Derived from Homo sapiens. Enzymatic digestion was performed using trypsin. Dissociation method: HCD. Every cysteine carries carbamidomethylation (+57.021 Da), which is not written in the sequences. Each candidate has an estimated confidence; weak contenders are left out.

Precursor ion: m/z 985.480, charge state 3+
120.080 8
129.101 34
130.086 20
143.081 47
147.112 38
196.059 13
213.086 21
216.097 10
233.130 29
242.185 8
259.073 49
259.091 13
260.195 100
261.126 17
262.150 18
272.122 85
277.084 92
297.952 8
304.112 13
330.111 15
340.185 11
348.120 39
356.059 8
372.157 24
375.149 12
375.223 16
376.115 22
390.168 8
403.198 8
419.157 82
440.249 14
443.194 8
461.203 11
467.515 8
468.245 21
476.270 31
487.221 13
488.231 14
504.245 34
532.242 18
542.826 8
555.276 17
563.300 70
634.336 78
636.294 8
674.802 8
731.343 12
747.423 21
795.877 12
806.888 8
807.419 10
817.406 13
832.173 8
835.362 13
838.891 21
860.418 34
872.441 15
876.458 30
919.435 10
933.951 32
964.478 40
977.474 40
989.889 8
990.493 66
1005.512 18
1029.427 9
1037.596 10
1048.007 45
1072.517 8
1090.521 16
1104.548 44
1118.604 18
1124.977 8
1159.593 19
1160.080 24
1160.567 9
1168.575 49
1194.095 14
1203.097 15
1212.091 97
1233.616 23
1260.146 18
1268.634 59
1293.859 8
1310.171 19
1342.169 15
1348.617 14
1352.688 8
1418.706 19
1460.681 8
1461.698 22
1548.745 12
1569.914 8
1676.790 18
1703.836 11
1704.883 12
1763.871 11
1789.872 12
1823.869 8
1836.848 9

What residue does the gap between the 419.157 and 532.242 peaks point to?
Spacing 113.085 -> leucine or isoleucine (L/I), residue mass 113.084.

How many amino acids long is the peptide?
26 residues long.

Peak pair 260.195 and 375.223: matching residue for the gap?
The spacing comes out at 115.028. That corresponds to aspartate (D), residue mass 115.027.

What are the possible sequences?
AAEM[Oxidation]LSQLDLFSRNEDLEEIASTDLK
Confidence in the match: confident, 99%

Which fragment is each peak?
{"120.08": "imm(F)", "129.10": "y1-H2O", "130.09": "y1-NH3", "143.08": "b2", "147.11": "y1", "216.10": "internal-SQ", "233.13": "internal-M[Oxidation]L-CO", "242.19": "y2-H2O", "259.07": "internal-EM[Oxidation]-H2O", "259.09": "internal-EE", "260.20": "y2", "261.13": "internal-M[Oxidation]L", "272.12": "b3", "277.08": "internal-EM[Oxidation]", "304.11": "internal-STD", "330.11": "internal-AEM[Oxidation]-H2O", "348.12": "internal-AEM[Oxidation]", "372.16": "internal-EM[Oxidation]L-H2O", "375.15": "internal-ASTD", "375.22": "y3", "390.17": "internal-EM[Oxidation]L", "419.16": "b4", "461.20": "internal-AEM[Oxidation]L", "468.25": "b5-CH4SO", "476.27": "y4", "487.22": "internal-SRNE", "504.25": "a5", "532.24": "b5", "555.28": "b6-CH4SO", "563.30": "y5", "634.34": "y6", "731.34": "b13-NH3++", "747.42": "y7", "860.42": "b8", "876.46": "y8", "933.95": "y16++", "990.49": "y17++", "1005.51": "y9", "1048.01": "y18++", "1104.55": "y19++", "1168.58": "y20++", "1203.10": "y21-H2O++", "1212.09": "y21++", "1233.62": "y11", "1268.63": "y22++", "1461.70": "b13-NH3", "1836.85": "b16"}

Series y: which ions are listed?
y1, y2, y3, y4, y5, y6, y7, y8, y9, y11, y16, y17, y18, y19, y20, y21 and y22.

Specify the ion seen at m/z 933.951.
The ion observed at m/z 933.951 is y16++. It represents the last 16 residues (FSRNEDLEEIASTDLK), charge 2+.

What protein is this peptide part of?
Immunoglobulin-binding protein 1 (IGBP1, P78318), residues 52 to 77.

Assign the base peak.
Assignment for m/z 260.195: y2, i.e. the last 2 residues (LK), charge 1+.